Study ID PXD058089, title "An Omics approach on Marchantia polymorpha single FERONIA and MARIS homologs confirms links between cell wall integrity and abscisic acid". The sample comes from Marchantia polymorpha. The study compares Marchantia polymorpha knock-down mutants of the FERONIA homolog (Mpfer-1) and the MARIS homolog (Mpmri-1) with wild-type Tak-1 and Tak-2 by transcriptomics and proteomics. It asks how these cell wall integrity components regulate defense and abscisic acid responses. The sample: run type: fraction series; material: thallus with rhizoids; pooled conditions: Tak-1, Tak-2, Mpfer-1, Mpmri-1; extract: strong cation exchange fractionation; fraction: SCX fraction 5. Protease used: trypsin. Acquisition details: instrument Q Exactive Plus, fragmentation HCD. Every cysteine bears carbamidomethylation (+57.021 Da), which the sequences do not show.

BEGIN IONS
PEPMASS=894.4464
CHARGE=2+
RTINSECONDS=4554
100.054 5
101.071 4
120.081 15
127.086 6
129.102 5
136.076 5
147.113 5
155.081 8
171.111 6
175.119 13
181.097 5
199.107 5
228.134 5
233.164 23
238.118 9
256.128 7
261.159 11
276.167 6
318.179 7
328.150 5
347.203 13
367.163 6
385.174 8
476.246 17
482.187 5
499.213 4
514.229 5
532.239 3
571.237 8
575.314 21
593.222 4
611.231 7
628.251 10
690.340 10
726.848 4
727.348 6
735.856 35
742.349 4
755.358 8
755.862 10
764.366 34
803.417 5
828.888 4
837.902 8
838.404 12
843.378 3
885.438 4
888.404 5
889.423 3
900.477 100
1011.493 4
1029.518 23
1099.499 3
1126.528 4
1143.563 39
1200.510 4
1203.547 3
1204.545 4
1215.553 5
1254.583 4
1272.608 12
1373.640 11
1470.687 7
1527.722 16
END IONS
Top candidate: IFGPTENEPLDVEATR, probability 99%
Mods: none; Calculated mass: 1786.8737 Da; Precursor error: +2.5 ppm; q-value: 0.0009; Protein: 5-oxoprolinase (AXG93_4666s1210, A0A176W262); Taxon: Marchantia polymorpha; Neutral mass: 1786.878 Da; Peptide ends: one end was not made by the enzyme
Fragment ions: 120.081 is imm(F), 127.086 is GP-CO internal, 155.081 is GP internal, 171.111 is PT-CO internal, 175.119 is y1, 181.097 is PT-H2O internal, 199.107 is PT internal, 233.164 is a2, 238.118 is GPT-H2O internal, 256.128 is GPT internal, 261.159 is b2, 276.167 is y2, 318.179 is b3, 328.150 is PTE internal, 347.203 is y3, 385.174 is GPTE internal, 476.246 is y4, 571.237 is PTENE internal, 575.314 is y5, 690.340 is y6, 726.848 is y13-H2O++, 727.348 is y13-NH3++, 735.856 is y13++, 755.358 is y14-H2O++, 755.862 is y14-H2O++ isotope, 764.366 is y14++, 803.417 is y7, 828.888 is y15-H2O++, 837.902 is y15++, 838.404 is y15++ isotope, 885.438 is prec-H2O++, 888.404 is b8, 900.477 is y8, 1029.518 is y9, 1126.528 is y10-NH3, 1143.563 is y10, 1254.583 is y11-H2O, 1272.608 is y11, 1373.640 is y12, 1527.722 is y14